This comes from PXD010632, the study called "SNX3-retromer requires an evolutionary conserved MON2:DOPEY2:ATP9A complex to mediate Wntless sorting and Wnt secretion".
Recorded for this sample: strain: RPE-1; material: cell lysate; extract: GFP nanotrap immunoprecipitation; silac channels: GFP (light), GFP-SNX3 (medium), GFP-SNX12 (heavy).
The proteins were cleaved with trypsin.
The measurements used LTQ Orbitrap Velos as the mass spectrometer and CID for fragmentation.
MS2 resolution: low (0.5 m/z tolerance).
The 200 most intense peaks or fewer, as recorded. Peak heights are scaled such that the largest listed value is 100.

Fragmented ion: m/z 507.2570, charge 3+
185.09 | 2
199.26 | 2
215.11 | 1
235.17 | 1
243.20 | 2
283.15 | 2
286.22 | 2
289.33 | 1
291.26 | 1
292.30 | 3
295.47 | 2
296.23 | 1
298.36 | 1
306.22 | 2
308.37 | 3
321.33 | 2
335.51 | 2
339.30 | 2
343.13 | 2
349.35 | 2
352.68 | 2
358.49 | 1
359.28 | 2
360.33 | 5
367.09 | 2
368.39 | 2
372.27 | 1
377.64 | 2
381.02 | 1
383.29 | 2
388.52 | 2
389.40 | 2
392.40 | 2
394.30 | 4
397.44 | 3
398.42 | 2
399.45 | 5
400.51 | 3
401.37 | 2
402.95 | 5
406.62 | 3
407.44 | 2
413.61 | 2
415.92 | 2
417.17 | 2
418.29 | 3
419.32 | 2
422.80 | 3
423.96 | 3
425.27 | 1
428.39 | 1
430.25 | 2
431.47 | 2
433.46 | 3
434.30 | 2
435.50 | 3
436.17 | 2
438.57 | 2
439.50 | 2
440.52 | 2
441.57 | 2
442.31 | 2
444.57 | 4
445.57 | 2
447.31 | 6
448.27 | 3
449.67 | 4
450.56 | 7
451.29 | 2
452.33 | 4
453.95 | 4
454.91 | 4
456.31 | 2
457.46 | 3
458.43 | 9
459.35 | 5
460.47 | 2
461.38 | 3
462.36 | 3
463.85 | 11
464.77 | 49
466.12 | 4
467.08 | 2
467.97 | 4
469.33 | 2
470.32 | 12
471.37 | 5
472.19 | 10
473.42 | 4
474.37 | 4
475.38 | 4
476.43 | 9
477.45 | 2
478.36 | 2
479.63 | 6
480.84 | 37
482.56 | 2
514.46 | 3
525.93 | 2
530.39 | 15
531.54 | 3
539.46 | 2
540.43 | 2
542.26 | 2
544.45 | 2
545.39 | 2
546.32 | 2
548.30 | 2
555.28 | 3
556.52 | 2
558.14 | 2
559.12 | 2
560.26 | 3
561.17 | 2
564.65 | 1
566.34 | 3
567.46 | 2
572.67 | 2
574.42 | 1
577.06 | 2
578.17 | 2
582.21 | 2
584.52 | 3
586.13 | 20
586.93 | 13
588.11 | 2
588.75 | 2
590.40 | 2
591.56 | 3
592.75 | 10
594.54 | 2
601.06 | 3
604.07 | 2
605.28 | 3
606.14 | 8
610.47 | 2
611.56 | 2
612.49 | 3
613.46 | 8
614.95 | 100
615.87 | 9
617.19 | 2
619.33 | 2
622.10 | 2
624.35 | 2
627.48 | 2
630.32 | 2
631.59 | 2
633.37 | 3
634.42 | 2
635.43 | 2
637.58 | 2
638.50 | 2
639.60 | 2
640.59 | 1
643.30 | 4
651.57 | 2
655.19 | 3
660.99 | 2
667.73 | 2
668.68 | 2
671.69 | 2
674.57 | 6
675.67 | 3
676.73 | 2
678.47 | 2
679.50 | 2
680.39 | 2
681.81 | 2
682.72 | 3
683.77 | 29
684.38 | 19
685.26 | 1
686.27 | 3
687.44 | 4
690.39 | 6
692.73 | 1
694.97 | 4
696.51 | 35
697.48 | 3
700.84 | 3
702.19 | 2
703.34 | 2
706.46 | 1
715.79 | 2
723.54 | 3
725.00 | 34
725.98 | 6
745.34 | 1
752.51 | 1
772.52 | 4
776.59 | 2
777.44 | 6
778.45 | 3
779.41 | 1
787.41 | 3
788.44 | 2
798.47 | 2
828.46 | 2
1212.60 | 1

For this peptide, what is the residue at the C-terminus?
R (arginine).

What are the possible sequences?
AGYGGSHISGYATLR[Label:13C(6)15N(4)] [0.99]

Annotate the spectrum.
* 185.09 = y1
* 470.32 = y4
* 633.37 = y5
* 690.39 = y6
* 777.44 = y7
* 586.13 = y11++
* 614.95 = y12++
* 696.51 = y13++
* 464.77 = y13+++
* 725.00 = y14++
* 292.30 = b3
* 471.37 = y4 isotope
* 778.45 = y7 isotope

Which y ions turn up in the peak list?
y1, y4, y5, y6, y7, y11, y12, y13 and y14.